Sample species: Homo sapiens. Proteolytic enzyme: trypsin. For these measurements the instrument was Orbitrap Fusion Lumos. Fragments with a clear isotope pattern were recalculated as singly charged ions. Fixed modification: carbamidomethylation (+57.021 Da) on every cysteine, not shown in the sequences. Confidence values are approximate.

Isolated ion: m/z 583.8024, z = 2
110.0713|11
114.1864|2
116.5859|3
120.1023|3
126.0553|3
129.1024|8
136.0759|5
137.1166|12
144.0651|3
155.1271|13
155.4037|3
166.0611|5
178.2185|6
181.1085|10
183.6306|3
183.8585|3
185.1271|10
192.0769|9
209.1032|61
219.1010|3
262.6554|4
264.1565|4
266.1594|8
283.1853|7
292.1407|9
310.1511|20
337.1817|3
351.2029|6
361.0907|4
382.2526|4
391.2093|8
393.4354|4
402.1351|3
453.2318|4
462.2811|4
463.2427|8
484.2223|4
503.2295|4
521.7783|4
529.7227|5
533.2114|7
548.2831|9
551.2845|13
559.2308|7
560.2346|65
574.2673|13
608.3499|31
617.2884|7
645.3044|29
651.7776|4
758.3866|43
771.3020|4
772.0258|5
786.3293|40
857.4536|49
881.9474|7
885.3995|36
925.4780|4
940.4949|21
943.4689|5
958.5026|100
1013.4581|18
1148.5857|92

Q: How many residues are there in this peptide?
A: 11 amino acid residues.

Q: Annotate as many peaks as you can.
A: {"y1 +R[+10.0083]": 185.13, "y4 +SCA": 503.23, "y5 +A": 574.27, "y6 +A": 645.30, "y7 +L": 758.39, "y8 +V": 857.45, "y9 +T": 958.50, "y10++ +H": 548.28, "b2 +AH": 209.10, "b3 +T": 310.15, "y9-H2O": 940.49, "b3-H2O": 292.14, "b4-H2O": 391.21, "a2": 181.11, "Imm-H": 110.07}

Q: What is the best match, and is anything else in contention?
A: AHTVLAASCAR[+10.0083]
Est. probability: 99%

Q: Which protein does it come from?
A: Protein THEM6 (THEM6, Q8WUY1), residues 96 to 106.

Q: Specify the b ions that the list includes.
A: b2 and b3.

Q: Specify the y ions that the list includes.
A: y1, y4, y5, y6, y7, y8, y9 and y10.

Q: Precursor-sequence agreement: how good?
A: Against the calculated m/z of 583.8023, the error is +0.1 ppm.